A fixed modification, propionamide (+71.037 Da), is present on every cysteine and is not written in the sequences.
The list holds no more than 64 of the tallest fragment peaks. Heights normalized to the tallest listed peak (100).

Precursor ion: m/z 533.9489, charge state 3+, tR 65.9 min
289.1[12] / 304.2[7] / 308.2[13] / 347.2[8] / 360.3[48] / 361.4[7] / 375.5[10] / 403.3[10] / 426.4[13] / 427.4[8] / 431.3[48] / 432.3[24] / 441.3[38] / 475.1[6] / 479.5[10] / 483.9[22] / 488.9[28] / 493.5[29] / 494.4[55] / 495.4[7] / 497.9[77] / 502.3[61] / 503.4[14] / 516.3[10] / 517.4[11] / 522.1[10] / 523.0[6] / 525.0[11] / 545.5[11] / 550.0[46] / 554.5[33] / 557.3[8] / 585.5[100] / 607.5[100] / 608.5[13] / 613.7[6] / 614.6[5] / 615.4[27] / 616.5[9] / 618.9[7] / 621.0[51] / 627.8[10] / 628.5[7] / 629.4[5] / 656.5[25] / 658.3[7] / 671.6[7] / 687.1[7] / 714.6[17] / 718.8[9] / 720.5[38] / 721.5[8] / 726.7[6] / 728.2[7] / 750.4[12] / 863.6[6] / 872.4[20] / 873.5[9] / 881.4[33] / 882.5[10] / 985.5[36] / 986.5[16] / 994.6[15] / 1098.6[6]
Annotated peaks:
289.1  y2
360.3  y3
361.4  y3 13C
431.3  y4
493.5  b10^2
502.3  y5
503.4  y5 13C
550.0  b11^2
557.3  b6
585.5  b12^2
615.4  y6
616.5  y6 13C
621.0  b13^2
628.5  b7
656.5  b14^2
714.6  y14^2
872.4  b9
873.5  b9 13C
985.5  b10
986.5  b10 13C
1098.6  b11
Candidates, best first: {"TAEAALADEIIAAANR": "99%"}
Mass error: -1.0 ppm
Share of listed intensity explained: 45%
Bond coverage: 9 of 15
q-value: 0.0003
Observed mass: 1598.825 Da

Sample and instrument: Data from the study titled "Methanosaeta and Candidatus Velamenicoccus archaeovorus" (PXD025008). Experimental condition: run type: fraction series; organism: Methanosaeta and Candidatus Velamenicoccus archaeovorus (enrichment culture); material: cells; medium: methanogenic medium with limonene as carbon source; fraction: gel slice 10. The peptides come from proteins digested with trypsin. Recorded with CID fragmentation (instrument: LTQ Orbitrap Velos). MS2 resolution: low (0.5 m/z tolerance).